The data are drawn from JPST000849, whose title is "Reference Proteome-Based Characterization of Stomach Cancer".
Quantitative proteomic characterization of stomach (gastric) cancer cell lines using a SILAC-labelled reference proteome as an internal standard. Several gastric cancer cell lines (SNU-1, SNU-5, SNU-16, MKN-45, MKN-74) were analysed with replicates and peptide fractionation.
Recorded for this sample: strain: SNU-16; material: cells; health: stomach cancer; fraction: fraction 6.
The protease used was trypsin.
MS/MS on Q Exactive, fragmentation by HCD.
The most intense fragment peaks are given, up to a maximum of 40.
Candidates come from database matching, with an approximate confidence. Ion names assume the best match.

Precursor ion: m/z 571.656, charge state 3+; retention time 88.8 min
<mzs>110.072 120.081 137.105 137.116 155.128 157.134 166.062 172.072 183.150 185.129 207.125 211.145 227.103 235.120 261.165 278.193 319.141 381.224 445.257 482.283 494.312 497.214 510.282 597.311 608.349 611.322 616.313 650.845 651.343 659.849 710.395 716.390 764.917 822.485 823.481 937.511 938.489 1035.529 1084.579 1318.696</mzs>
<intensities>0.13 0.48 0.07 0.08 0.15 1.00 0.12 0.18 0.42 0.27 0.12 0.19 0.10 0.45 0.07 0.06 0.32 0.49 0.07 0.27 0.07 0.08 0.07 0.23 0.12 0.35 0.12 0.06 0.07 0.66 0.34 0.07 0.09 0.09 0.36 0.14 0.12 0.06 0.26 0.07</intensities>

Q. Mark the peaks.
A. y1 +K(+8) at 155.128, y3 +PE at 381.224, y4 +L at 494.312, y5 +N at 608.349, y7 +TI at 822.485, y8 +D at 937.511, y9 +F at 1084.579, y10++ +H at 611.322, y11 +P at 1318.696, y11++ at 659.849, y12++ +L at 716.390, y13++ +P at 764.917, y13+++ at 510.282, b2 +AL at 185.129, y1-H2O at 137.116, y11-H2O++ at 650.845, y11-NH3++ at 651.343, a2 at 157.134, internal LP-CO at 183.150, internal PH-CO at 207.125, internal LP at 211.145, internal PE at 227.103, internal PH at 235.120, internal PLPH at 445.257, internal PHFD at 497.214, immonium H at 110.072, immonium F at 120.081

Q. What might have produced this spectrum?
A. ALPLPHFDTINLPEK(+8) (confidence 99%)